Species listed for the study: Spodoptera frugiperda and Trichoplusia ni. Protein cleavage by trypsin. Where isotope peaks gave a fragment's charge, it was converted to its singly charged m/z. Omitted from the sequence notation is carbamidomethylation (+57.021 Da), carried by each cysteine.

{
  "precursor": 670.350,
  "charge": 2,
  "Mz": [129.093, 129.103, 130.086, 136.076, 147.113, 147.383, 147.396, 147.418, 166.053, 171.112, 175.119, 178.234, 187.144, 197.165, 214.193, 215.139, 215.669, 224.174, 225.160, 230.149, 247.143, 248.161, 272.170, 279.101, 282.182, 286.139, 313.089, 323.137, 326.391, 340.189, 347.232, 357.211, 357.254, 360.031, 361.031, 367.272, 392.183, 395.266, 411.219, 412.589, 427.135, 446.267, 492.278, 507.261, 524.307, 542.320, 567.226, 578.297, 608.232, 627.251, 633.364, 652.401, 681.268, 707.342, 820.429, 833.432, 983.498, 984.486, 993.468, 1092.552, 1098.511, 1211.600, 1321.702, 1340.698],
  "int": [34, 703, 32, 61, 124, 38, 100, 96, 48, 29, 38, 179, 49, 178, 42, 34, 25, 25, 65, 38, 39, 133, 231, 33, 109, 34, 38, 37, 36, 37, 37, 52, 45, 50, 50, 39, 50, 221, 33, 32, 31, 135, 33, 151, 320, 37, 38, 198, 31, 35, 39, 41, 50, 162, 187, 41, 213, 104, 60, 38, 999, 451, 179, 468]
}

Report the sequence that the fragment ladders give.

In neutral form, the 2+ precursor at m/z 670.350 has a mass of 1338.685 Da.

Series: y; read from: C-terminus; start: water plus a proton (19.018):
y1 147.113: +128.095 = K
y2 248.161: +101.048 = T
y3 347.232: +99.071 = V
y4 507.261: +160.029 = C(+57.02)
y5 578.297: +71.036 = A
y6 707.342: +129.045 = E
y7 820.429: +113.087 = L/I
y8 983.498: +163.069 = Y
y9 1098.511: +115.013 = D
y10 1211.600: +113.089 = L/I
Step from the last y ion to MH+: 128.09 = K

b series, read from the N-terminus, beginning at a proton (1.007):
b 357.211: +356.204 = an unread stretch
b 633.364: +276.153 = possibly L/I + Y
b 833.432: +200.068 = possibly A + E
b 993.468: +160.036 = C(+57.02)
b 1092.552: +99.084 = V
(MH+ - H2O) less the final b ion: 229.13 = possibly K + T

Matched peptide: KIDYLEACVTK. Calculated mass: 1338.685 Da. Telling L from I takes more than these masses.

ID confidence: 0.99
Ions assigned:
* 147.113 = y1 +K
* 248.161 = y2 +T
* 347.232 = y3 +V
* 507.261 = y4 +C
* 578.297 = y5 +A
* 707.342 = y6 +E
* 820.429 = y7 +L
* 983.498 = y8 +Y
* 1098.511 = y9 +D
* 1211.600 = y10 +I
* 357.211 = b3 +KID
* 633.364 = b5 +YL
* 833.432 = b7 +EA
* 993.468 = b8 +C
* 1092.552 = b9 +V
* 129.103 = y1-H2O
* 130.086 = y1-NH3
* 230.149 = y2-H2O
* 224.174 = b2-H2O
* 225.160 = b2-NH3
* 340.189 = b3-NH3
* 214.193 = a2
* 279.101 = int DY
* 392.183 = int IDY
* 136.076 = immonium Y